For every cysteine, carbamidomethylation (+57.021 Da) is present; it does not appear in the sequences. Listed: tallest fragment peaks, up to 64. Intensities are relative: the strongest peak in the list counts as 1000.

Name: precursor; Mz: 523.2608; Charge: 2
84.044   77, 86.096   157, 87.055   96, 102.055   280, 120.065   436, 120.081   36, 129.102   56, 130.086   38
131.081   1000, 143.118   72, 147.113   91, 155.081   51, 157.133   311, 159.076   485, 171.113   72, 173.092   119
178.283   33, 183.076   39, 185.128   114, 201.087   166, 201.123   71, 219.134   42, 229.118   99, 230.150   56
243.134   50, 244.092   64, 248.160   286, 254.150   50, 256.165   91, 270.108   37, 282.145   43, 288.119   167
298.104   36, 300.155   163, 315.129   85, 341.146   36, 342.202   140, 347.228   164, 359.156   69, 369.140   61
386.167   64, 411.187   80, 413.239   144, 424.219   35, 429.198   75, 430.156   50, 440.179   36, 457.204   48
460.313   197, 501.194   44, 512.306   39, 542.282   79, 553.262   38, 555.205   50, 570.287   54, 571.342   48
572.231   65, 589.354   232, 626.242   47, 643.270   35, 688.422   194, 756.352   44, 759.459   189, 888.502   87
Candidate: AIAANEADAVT
Probability: 0.99
Modified residues: none; Chemical formula: C43H72N12O18; Calculated mass: 1044.5088 Da; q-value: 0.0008; Measured neutral mass: 1044.507 Da; Termini: one end was not made by the enzyme; Residues whose order the peaks leave open: A1-I2, A4-E6, A7-D8
Labelled peaks: imm E-H2O at 84.044 | imm L/I at 86.096 | imm N at 87.055 | y1-H2O at 102.055 | y1 at 120.065 | a2 at 157.133 | b2 at 185.128 | y2-H2O at 201.123 | y2 at 219.134 | b3 at 256.165 | int. ANE at 315.129 | int. AANE at 386.167 | b5-NH3 at 424.219 | int. NEAD at 430.156 | b6-NH3 at 553.262 | b6 at 570.287 | b8 at 756.352

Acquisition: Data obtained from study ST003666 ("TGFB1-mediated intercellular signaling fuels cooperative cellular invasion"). Derived from Homo sapiens. Experimental condition: material: conditioned medium; strain: follower subpopulation. The protein sample was treated with trypsin for digestion. Data were collected with HCD fragmentation on Thermo Orbitrap Fusion Lumos Tribrid.